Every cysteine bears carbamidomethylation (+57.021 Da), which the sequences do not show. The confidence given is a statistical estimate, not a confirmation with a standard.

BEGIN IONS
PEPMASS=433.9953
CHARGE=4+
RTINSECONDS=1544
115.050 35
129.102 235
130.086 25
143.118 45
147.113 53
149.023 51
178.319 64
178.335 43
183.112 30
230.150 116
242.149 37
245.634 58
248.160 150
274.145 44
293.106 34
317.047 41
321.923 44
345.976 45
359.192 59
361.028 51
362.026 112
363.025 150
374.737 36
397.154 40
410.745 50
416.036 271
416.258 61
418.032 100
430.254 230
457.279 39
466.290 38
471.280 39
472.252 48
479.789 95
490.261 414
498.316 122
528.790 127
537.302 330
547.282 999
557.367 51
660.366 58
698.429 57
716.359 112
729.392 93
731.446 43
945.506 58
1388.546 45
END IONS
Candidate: KTKPYIQVDIGGGQTK, 0.99
Mods: none
Elemental formula: C77H129N21O24
Intensity explained: 65%
Backbone bonds with an ion: 9 of 15
Stretches of unproven order: K1-T2, K3-I6, G12-Q14
Identified fragments: 115.050 [internal GG] | 129.102 [y1-18] | 130.086 [y1-17] | 147.113 [y1] | 230.150 [b2] | 242.149 [internal IQ] | 245.634 [y5(2+)] | 248.160 [y2] | 274.145 [y6(2+)] | 359.192 [y3-17] | 430.254 [b7(2+)] | 471.280 [b8-17(2+)] | 472.252 [y5-18] | 479.789 [b8(2+)] | 490.261 [y5] | 528.790 [b9-17(2+)] | 537.302 [b9(2+)] | 547.282 [y6] | 660.366 [y7] | 716.359 [internal PYIQVD] | 731.446 [b6]

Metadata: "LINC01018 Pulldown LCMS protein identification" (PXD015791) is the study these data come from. The sample originates from Homo sapiens. The sample: strain: humanized TK-NOG mouse; material: liver tissue lysate; treatment: LINC01018 RNA pull-down; extract: biotin-RNA pull-down eluate. Peptides were generated by digestion with trypsin. Mass spectrometer: Orbitrap Fusion Lumos. Fragmentation method: HCD.